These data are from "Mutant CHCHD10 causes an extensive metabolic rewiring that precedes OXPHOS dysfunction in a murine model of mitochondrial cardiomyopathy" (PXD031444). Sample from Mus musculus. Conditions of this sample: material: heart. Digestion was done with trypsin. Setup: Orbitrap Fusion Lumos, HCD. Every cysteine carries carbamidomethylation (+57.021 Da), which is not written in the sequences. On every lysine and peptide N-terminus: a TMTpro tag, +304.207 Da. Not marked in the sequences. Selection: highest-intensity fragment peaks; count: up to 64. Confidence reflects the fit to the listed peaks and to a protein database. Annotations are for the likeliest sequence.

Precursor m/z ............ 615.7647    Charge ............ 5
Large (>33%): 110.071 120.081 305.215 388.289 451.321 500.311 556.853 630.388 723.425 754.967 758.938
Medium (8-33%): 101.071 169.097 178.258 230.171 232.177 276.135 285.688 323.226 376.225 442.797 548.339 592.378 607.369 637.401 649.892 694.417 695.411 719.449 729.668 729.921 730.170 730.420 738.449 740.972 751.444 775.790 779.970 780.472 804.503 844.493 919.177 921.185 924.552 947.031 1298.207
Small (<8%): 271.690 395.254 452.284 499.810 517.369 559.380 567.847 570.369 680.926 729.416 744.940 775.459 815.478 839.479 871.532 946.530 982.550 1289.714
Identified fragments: 451.32 = y1 | 751.44 = y3 | 376.23 = y3^2 | 592.38 = y4^2 | 395.25 = y4^3 | 649.89 = y5^2 | 723.43 = y6^2 | 779.97 = y7^2 | 844.49 = y8^2 | 452.28 = b1 | 442.80 = b2^2 | 500.31 = b3^2 | 556.85 = b4^2 | 630.39 = b5^2 | 694.42 = b6^2 | 758.94 = b7^2 | 815.48 = b8^2 | 946.53 = b10^2 | 775.46 = b11^3 | 548.34 = b4-17^2 | 276.14 = internal FQ | 570.37 = internal KH | 695.41 = internal FDK | 101.07 = imm Q | 110.07 = imm H | 120.08 = imm F | 305.22 = whole tag | 775.79 = b11^3+i | 780.47 = y7^2+i | 947.03 = b10^2+i
Assignment: FKDIFQEIFDKHYK
Estimated confidence: confident
Other possibilities: none close
Formula: C122[13C]28H228N24[15N]8O35
Mass error: +4.0 ppm
Backbone bonds with an ion: 12 of 13
Source protein: Isocitrate dehydrogenase [NADP], mitochondrial (Idh2, P54071)
Measured neutral mass: 3073.787 Da
Order taken from the database: H12-Y13